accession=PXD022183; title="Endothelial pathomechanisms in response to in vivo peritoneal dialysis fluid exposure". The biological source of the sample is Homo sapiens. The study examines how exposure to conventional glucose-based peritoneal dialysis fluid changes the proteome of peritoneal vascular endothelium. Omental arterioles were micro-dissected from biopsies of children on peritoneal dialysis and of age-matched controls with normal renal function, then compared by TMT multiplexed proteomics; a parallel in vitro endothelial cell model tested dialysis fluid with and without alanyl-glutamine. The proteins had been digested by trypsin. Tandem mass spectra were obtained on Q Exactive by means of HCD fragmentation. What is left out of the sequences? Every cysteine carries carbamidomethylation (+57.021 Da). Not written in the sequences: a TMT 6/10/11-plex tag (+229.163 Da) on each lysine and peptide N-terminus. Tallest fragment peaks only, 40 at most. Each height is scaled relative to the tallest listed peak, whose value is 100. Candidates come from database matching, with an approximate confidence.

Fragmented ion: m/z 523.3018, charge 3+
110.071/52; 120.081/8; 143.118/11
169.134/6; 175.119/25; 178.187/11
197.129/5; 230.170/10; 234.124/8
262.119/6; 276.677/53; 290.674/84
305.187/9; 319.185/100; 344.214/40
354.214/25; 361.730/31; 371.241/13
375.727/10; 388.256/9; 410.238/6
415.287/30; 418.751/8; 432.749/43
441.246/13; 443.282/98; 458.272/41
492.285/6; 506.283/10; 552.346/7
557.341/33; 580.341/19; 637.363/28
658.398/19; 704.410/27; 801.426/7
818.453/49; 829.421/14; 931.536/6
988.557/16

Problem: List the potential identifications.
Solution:
#1 NVHGINFVSPVR	99%

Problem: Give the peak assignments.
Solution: 319.185 (b4^2+) | 443.282 (b2) | 290.674 (b3^2+) | 110.071 (imm H) | 818.453 (y7) | 432.749 (b6^2+) | 458.272 (y4) | 344.214 (b1) | 557.341 (y5) | 415.287 (a2) | 637.363 (b4) | 704.410 (y6) | 175.119 (y1) | 354.214 (y3-NH3) | 580.341 (b3) | 988.557 (y9) | 441.246 (y4-NH3) | 371.241 (y3) | 230.170 (cleaved tag) | 375.727 (b5^2+) | 506.283 (b7^2+) | 234.124 (int. NF-CO) | 120.081 (imm F) | 552.346 (a3) | 801.426 (y7-NH3) | 931.536 (y8) | 262.119 (int. NF) | 169.134 (int. PV-CO) | 197.129 (int. PV)

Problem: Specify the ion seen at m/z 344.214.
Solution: m/z 344.214, ion b1, the first residue (N), charge 1+.

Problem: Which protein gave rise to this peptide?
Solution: Dipeptidyl peptidase 1 (CTSC, P53634), residues 239 to 250.